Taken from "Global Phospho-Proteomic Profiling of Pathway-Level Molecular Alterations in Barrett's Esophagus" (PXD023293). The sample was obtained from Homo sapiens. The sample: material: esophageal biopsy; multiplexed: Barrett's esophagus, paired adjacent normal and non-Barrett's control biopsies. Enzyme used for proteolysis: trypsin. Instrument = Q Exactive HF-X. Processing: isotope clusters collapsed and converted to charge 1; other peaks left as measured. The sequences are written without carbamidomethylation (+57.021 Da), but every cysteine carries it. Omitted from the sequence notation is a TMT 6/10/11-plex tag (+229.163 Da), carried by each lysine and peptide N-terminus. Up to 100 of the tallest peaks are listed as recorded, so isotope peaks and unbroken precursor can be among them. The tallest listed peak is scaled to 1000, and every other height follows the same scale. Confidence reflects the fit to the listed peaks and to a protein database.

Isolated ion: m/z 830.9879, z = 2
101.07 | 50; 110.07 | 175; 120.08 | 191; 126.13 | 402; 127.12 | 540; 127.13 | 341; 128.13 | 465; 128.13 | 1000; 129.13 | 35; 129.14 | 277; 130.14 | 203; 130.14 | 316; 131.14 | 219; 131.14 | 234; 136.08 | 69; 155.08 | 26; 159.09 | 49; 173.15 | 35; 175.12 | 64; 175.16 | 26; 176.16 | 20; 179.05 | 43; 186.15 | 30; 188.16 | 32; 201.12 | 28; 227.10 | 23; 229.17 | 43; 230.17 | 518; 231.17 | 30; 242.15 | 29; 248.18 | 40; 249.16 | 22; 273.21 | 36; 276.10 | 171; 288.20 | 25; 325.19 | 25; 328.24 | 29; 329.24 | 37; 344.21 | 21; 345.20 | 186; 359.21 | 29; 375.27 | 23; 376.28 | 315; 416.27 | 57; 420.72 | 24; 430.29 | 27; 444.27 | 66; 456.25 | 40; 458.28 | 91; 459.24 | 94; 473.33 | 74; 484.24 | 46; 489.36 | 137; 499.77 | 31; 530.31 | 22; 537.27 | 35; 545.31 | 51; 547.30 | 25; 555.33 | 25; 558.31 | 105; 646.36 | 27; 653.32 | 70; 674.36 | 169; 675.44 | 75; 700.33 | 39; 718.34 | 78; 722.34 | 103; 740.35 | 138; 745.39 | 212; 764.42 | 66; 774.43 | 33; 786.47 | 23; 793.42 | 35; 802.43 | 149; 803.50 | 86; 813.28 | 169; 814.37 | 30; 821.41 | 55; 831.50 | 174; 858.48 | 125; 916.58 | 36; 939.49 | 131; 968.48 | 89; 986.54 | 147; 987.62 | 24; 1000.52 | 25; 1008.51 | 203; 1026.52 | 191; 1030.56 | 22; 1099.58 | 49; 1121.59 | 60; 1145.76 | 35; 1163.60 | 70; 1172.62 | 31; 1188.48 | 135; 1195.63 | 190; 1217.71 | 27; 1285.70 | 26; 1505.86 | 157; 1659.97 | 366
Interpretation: DVTEAIQWIK
Confidence in the match: 0.99
Alternatives: none found
PTMs: only the fixed ones; Calculated mass: 1659.9602 Da; Matched intensity: 58%; Backbone bonds with an ion: 9 of 9; Precursor neutral mass: 1659.961 Da; Order taken from the database: none
Fragment matches:
* 101.07 = immonium Q
* 126.13 = tag reporter
* 127.12 = tag reporter
* 127.13 = tag reporter
* 128.13 = tag reporter
* 128.13 = tag reporter
* 129.13 = tag reporter
* 129.14 = tag reporter
* 130.14 = tag reporter
* 130.14 = tag reporter
* 131.14 = tag reporter
* 131.14 = tag reporter
* 159.09 = immonium W
* 230.17 = tag ion
* 231.17 = tag ion iso1
* 345.20 = b1
* 376.28 = y1
* 416.27 = a2
* 444.27 = b2
* 489.36 = y2
* 545.31 = b3
* 646.36 = a4
* 674.36 = b4
* 675.44 = y3
* 745.39 = b5
* 786.47 = y4-NH3
* 803.50 = y4
* 858.48 = b6
* 916.58 = y5
* 986.54 = b7
* 987.62 = y6
* 1172.62 = b8
* 1217.71 = y8
* 1285.70 = b9